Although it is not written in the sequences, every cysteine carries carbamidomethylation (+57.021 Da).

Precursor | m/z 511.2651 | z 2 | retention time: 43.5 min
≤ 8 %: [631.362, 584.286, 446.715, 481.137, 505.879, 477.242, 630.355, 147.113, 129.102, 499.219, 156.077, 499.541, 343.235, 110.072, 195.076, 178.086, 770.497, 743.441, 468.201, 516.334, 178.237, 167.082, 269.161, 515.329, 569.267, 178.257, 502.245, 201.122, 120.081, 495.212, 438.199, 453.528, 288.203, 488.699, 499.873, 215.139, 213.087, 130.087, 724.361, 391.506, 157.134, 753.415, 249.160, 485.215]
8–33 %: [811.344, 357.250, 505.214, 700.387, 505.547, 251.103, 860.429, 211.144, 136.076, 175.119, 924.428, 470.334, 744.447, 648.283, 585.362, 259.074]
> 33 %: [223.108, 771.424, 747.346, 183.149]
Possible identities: {"SYADDLPLK": "99%"}
Modified residues: none; Chemical formula: C46H72N10O16; Precursor mass error: +2.8 ppm; Matched intensity: 49%; Backbone bonds with an ion: 6 of 8; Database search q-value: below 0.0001; Measured neutral mass: 1020.516 Da; Residues the ladder does not order: S1-Y2, P7-L8
Fragment matches: 129.102 is y1-H2O | 130.087 is y1-NH3 | 136.076 is Imm-Y | 147.113 is y1 | 183.149 is internal-LP-CO | 211.144 is internal-LP | 223.108 is a2 | 251.103 is b2 | 357.250 is y3 | 470.334 is y4 | 585.362 is y5 | 700.387 is y6 | 753.415 is y7-H2O | 771.424 is y7

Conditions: Species of origin: Moorella thermoacetica ATCC 39073. Proteins extracted with 1% SDS and 8 M urea, sonicated, trypsin digested, C18 spin column cleanup; EASY-nano-LC 1200 coupled to Orbitrap Fusion Lumos, DDA, label-free. Recorded for this sample: strain: ATCC 39073. Enzyme used for proteolysis: trypsin. Setup: Orbitrap Fusion Lumos, HCD.